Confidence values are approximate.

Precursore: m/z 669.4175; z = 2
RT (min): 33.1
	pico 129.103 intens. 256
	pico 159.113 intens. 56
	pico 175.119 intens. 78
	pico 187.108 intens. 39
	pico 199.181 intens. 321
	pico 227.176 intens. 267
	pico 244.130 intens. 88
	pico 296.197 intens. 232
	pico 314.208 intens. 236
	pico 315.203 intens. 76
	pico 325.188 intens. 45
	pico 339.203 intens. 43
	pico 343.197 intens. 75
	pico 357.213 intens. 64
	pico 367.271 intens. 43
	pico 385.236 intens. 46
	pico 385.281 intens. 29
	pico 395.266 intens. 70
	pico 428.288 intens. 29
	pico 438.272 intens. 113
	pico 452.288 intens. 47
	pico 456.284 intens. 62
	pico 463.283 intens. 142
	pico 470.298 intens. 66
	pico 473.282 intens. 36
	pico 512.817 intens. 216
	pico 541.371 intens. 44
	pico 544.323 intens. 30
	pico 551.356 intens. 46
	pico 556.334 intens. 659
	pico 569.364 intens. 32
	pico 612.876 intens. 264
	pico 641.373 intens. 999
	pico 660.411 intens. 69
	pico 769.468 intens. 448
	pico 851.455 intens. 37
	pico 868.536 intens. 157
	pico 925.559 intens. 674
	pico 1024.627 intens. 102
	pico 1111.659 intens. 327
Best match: LLSVGVKPAGLGAR
Match confidence: high, 99%
Mods: none
Formula: C60H108N18O16
Mass error: +1.0 ppm
Explained intensity: 90%
Organism: Photorhabdus laumondii
Peaks accounted for: y1 175.119; y5 473.282; y6 544.323; y7 641.373; y8 769.468; y8^2 385.236; y9 868.536; y10 925.559; y10^2 463.283; y11 1024.627; y11^2 512.817; y12 1111.659; y12^2 556.334; y13^2 612.876; b2 227.176; b3 314.208; b5 470.298; b6 569.364; b3-18 296.197; b4-18 395.266; b5-18 452.288; b6-18 551.356; a2 199.181; a6 541.371; p-18^2 660.411; internal SV-28 159.113; internal SV 187.108; internal SVG 244.130; internal PAGL 339.203; internal SVGV 343.197; internal LSVG 357.213

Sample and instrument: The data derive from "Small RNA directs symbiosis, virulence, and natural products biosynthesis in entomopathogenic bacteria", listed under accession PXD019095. The sample originates from Photorhabdus laumondii. Digested with trypsin. Run on Q Exactive.